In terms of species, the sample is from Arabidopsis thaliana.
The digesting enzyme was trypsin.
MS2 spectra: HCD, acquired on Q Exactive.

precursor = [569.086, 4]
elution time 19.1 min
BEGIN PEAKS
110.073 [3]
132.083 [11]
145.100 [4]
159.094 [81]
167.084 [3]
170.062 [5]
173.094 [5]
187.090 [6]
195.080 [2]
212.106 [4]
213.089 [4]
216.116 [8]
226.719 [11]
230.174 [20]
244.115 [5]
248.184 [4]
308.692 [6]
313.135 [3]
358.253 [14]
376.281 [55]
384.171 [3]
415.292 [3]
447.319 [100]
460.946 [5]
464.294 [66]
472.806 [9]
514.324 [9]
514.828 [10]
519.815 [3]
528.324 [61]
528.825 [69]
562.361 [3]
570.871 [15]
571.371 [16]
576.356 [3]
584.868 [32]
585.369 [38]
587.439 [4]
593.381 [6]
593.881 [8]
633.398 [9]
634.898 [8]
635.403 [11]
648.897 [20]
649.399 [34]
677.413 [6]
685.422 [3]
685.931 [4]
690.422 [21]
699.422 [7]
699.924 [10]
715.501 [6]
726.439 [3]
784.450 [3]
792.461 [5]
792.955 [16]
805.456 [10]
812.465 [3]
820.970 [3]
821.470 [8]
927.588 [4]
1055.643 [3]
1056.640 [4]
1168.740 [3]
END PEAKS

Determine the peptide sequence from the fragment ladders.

The precursor is at m/z 569.086, its charge is 4+, and its neutral mass is 2272.315 Da.

From a start of water plus a proton (19.018), the y ions read from the C-terminal end:
y1 376.281: +357.263 = K(+229.16)
y2 447.319: +71.038 = A
y3 633.398: +186.079 = W
y4 690.422: +57.024 = G
y5 805.456: +115.034 = D
From the last y ion up to MH+: 1467.87 = an unread stretch

Start at 1.007 (a proton) and follow the b series from the N-terminus:
b1 587.439: +586.432 = K(+229.16) with the terminal +229.16
b2 715.501: +128.062 = Q
b4 927.588: +212.087 = possibly D + P
b5 1055.643: +128.055 = Q
b6 1168.740: +113.097 = L/I

b 1168.740 plus y 805.456 differs from the neutral mass plus two protons by 300.13 = possibly H + Y, or N + W

Combined: (+229.16)-K(+229.16)Q[212.087 Da]QL[300.13 Da]DGWAK(+229.16). These steps give only the mass of each gap. I and L are not distinguished.

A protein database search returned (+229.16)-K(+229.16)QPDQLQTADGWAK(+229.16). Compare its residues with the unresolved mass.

The gap of 212.087 is PD, calculated 212.080.
The gap of 300.13 is QTA, calculated 300.143.
Its calculated mass is 2272.278 Da, and the precursor gives 2272.315.

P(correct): 0.99
Explained peaks:
mz,ion
376.281,y1
447.319,y2
633.398,y3
690.422,y4
805.456,y5
587.439,b1
715.501,b2
358.253,b2²⁺
927.588,b4
464.294,b4²⁺
1055.643,b5
528.324,b5²⁺
1168.740,b6
584.868,b6²⁺
648.897,b7²⁺
699.422,b8²⁺
792.461,b10²⁺
820.970,b11²⁺
308.692,y3-NH3²⁺
519.815,b5-NH3²⁺
576.356,b6-NH3²⁺
812.465,b11-NH3²⁺
145.100,int(TA-CO)
173.094,int(TA)
213.089,int(PD)
216.116,int(GW-CO)
244.115,int(GW)
159.094,W immonium
230.174,intact tag
528.825,b5²⁺ iso1
585.369,b6²⁺ iso1
699.924,b8²⁺ iso1
1056.640,b5 iso1